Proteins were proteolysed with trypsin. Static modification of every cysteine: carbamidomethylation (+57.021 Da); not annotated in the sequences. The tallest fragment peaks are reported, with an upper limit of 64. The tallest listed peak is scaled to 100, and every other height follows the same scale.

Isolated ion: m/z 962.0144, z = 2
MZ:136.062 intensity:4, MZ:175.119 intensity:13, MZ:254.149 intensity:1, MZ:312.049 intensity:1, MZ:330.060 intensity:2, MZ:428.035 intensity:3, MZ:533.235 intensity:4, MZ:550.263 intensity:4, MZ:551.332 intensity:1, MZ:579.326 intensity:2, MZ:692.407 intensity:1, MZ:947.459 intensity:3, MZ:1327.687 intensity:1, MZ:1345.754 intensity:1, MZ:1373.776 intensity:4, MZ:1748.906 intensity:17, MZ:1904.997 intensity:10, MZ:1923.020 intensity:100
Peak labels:
175.119 → y1
254.149 → b3-H2O
533.235 → y4-NH3
550.263 → y4
551.332 → a6
579.326 → b6
692.407 → b7
947.459 → y9
1327.687 → y12-NH3
1373.776 → b14
1748.906 → b17
1923.020 → p
Suggested sequence: ATVLGHIQRGGSPVPYDR (0.90)
Elemental formula: C84H135N27O25
Error: +1.0 ppm
Explained intensity: 87%
Bond coverage: 5 of 17
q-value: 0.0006
Order not fixed by the main ion series: A1-H6, Q8-R9, G10-V14, P15-D17